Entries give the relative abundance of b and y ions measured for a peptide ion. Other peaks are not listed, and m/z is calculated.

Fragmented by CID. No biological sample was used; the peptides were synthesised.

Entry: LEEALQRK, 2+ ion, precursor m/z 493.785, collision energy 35
147.113, 222 y1
243.134, 802 b2
303.214, 424 y2
308.200, 48 y5^2
372.177, 567 b3
372.722, 567 y6^2
420.732, 209 b7^2
431.272, 460 y3
437.243, 721 y7^2
443.214, 357 b4
544.357, 284 y4
556.298, 346 b5
615.394, 908 y5
684.356, 45 b6
744.436, 1000 y6
840.457, 430 b7
873.479, 40 y7

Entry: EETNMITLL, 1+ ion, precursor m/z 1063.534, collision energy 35
346.234, 3 y3
360.140, 10 b3
459.318, 19 y4
474.183, 6 b4
590.358, 17 y5
605.224, 74 b5
704.401, 14 y6
718.308, 287 b6
805.449, 30 y7
819.355, 208 b7
932.439, 1000 b8
934.491, 3 y8

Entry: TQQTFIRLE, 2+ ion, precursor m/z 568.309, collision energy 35
230.114, 317 b2
261.145, 108 y2
265.668, 1 y4^2
339.203, 3 y5^2
358.172, 114 b3
389.727, 2 y6^2
417.246, 537 y3
438.240, 106 b7^2
453.756, 69 y7^2
459.220, 117 b4
494.782, 247 b8^2
517.785, 29 y8^2
530.330, 365 y4
606.288, 122 b5
677.398, 265 y5
719.372, 228 b6
778.446, 433 y6
875.473, 253 b7
906.504, 1000 y7
988.557, 52 b8
1034.563, 1 y8

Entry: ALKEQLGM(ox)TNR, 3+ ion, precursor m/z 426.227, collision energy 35
157.115, 143 b3^2
175.119, 6 y1
185.128, 119 b2
195.608, 3 y3^2
269.126, 42 y4^2
285.666, 20 b5^2
289.162, 85 y2
297.637, 105 y5^2
313.223, 10 b3
342.208, 107 b6^2
354.179, 68 y6^2
370.719, 80 b7^2
390.210, 145 y3
418.208, 12 y7^2
442.266, 12 b4
444.236, 22 b8^2
482.729, 33 y8^2
494.760, 11 b9^2
537.245, 218 y4
546.777, 1000 y9^2
551.782, 3 b10^2
570.325, 89 b5
594.266, 210 y5
603.319, 77 y10^2
683.409, 75 b6
707.350, 14 y6
740.430, 21 b7
887.466, 1 b8
964.452, 1 y8

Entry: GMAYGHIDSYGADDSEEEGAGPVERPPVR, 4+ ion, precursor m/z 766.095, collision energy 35
260.106, 9 b3
274.187, 1 y2
309.129, 1 b6^2
312.701, 12 y5^2
317.191, 3 y8^3
336.198, 4 y9^3
359.877, 2 y10^3
371.240, 2 y3
377.222, 1 y6^2
378.884, 4 y11^3
423.170, 26 b4
423.184, 26 b8^2
426.756, 12 y7^2
464.913, 13 y13^3
468.293, 23 y4
475.283, 185 y8^2
480.191, 2 b5
503.793, 367 y9^2
539.312, 244 y10^2
548.232, 64 b10^2
567.823, 1000 y11^2
575.280, 24 y16^3
576.743, 55 b11^2
612.261, 114 b12^2
613.622, 53 y17^3
617.250, 20 b6
624.394, 25 y5
632.344, 666 y12^2
637.301, 85 y18^3
669.775, 90 b13^2
696.865, 831 y13^2
710.663, 95 y20^3
727.288, 229 b14^2
730.334, 61 b7
739.673, 68 y21^3
753.437, 133 y6
761.386, 8 y14^2
770.804, 3 b15^2
804.902, 337 y15^2
815.710, 9 y23^3
835.325, 261 b16^2
845.361, 50 b8
852.505, 4 y7
861.397, 17 y24^3
862.416, 367 y16^2
899.847, 267 b17^2
919.929, 501 y17^2
930.065, 5 b27^3
932.393, 55 b9
949.558, 4 y8
955.448, 247 y18^2
958.437, 512 y27^3
963.087, 10 b28^3
964.368, 395 b18^2
983.959, 321 y19^2
992.879, 85 b19^2
1006.579, 12 y9
1028.397, 247 b20^2
1056.908, 79 b21^2
1065.490, 10 y20^2
1077.616, 25 y10
1095.456, 120 b10
1134.638, 1 y11
1152.478, 55 b11
1166.520, 10 y22^2
1219.490, 1 b24^2
1223.515, 45 b12
1263.680, 2 y12
1291.591, 2 y24^2
1320.102, 4 y25^2
1338.542, 17 b13
1392.723, 1 y13
1394.593, 1 b27^2
1401.634, 1 y26^2
1453.569, 11 b14
1521.766, 3 y14
1540.601, 8 b15
1669.643, 7 b16
1798.686, 1 b17
1927.729, 2 b18

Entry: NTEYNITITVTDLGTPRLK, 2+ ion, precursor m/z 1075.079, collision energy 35
345.140, 19 b3
416.298, 15 y3
508.204, 45 b4
513.351, 234 y4
550.327, 20 y10^2
614.398, 64 y5
622.247, 63 b5
657.393, 32 y12^2
671.420, 176 y6
707.917, 77 y13^2
735.331, 145 b6
764.459, 19 y14^2
784.504, 801 y7
821.480, 64 y15^2
836.378, 63 b7
899.531, 227 y8
903.012, 211 y16^2
945.484, 73 b17^2
949.463, 126 b8
967.533, 236 y17^2
1000.579, 619 y9
1002.026, 185 b18^2
1018.057, 145 y18^2
1050.510, 132 b9
1099.647, 251 y10
1149.579, 49 b10
1200.695, 969 y11
1250.626, 12 b11
1313.779, 419 y12
1365.653, 100 b12
1414.826, 1000 y13
1478.737, 47 b13
1527.911, 199 y14
1535.759, 47 b14
1636.807, 37 b15
1641.953, 161 y15
1733.859, 9 b16
1805.017, 72 y16
1889.960, 46 b17
1934.059, 14 y17

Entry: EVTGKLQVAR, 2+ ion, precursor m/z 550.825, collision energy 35
175.119, 63 y1
229.118, 53 b2
246.156, 80 y2
258.145, 1 b5^2
314.687, 2 b6^2
330.166, 22 b3
345.224, 129 y3
357.735, 85 y6^2
386.245, 145 y7^2
428.250, 34 b8^2
436.769, 1000 y8^2
463.769, 2 b9^2
473.283, 377 y4
486.303, 248 y9^2
515.282, 43 b5
586.367, 782 y5
628.366, 61 b6
714.462, 106 y6
756.425, 18 b7
771.484, 272 y7
855.493, 29 b8
872.531, 300 y8
926.531, 35 b9
971.600, 1 y9

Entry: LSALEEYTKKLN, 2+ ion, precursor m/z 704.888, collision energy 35
201.123, 9 b2
246.145, 26 y2
272.160, 99 b3
374.240, 133 y3
385.245, 44 b4
502.335, 78 y4
512.769, 55 y8^2
514.287, 66 b5
518.271, 30 b9^2
569.311, 188 y9^2
582.319, 148 b10^2
603.382, 173 y5
604.830, 215 y10^2
638.861, 1000 b11^2
643.330, 79 b6
648.346, 287 y11^2
766.446, 152 y6
806.393, 55 b7
895.488, 194 y7
907.441, 52 b8
1024.531, 258 y8
1035.536, 153 b9
1137.615, 63 y9
1163.631, 187 b10
1208.652, 28 y10

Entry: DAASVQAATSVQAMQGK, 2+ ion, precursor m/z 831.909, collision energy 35
258.108, 24 b3
332.193, 312 y3
345.140, 35 b4
424.718, 6 y8^2
444.209, 84 b5
463.233, 337 y4
475.242, 7 y9^2
534.270, 616 y5
572.267, 133 b6
610.309, 40 y12^2
643.305, 325 b7
659.843, 54 y13^2
662.329, 844 y6
703.359, 101 y14^2
714.342, 328 b8
738.877, 81 y15^2
761.397, 553 y7
774.396, 32 y16^2
815.389, 385 b9
848.429, 1000 y8
902.421, 143 b10
949.477, 1000 y9
1001.490, 161 b11
1020.514, 980 y10
1091.551, 782 y11
1129.548, 311 b12
1200.585, 445 b13
1219.610, 918 y12
1318.678, 121 y13
1331.626, 548 b14
1405.710, 42 y14
1459.685, 563 b15
1476.748, 7 y15
1516.706, 50 b16

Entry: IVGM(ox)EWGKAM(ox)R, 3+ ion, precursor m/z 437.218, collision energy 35
175.119, 3 y1
197.099, 1 y3^2
213.160, 72 b2
261.147, 3 y4^2
270.181, 3 b3
289.658, 1 y5^2
322.154, 11 y2
382.697, 6 y6^2
393.191, 7 y3
417.217, 4 b4
447.219, 7 y7^2
459.231, 1 b8^2
494.750, 1 b9^2
520.736, 7 y8^2
521.286, 3 y4
546.259, 3 b5
549.247, 1000 y9^2
568.267, 7 b10^2
578.308, 2 y5
598.781, 101 y10^2
732.339, 1 b6
764.387, 1 y6
789.360, 1 b7
893.430, 1 y7
917.455, 1 b8

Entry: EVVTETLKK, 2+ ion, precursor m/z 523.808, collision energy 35
147.113, 4 y1
229.118, 229 b2
245.173, 2 y4^2
275.208, 68 y2
309.695, 3 y5^2
328.187, 52 b3
360.219, 203 y6^2
388.292, 58 y3
409.753, 606 y7^2
429.234, 21 b4
450.755, 20 b8^2
459.287, 215 y8^2
489.340, 284 y4
558.277, 17 b5
618.382, 332 y5
659.325, 17 b6
719.430, 1000 y6
772.409, 46 b7
818.498, 971 y7
900.504, 84 b8
917.567, 11 y8

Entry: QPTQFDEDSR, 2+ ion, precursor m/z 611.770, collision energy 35
175.119, 21 y1
226.119, 32 b2
262.151, 630 y2
311.127, 4 y5^2
327.166, 100 b3
377.178, 349 y3
448.691, 113 y7^2
455.225, 18 b4
499.215, 415 y8^2
506.221, 338 y4
547.741, 47 y9^2
621.247, 952 y5
717.320, 27 b6
768.316, 1000 y6
846.363, 12 b7
896.374, 80 y7
961.390, 249 b8
997.422, 75 y8
1048.422, 15 b9
1094.475, 16 y9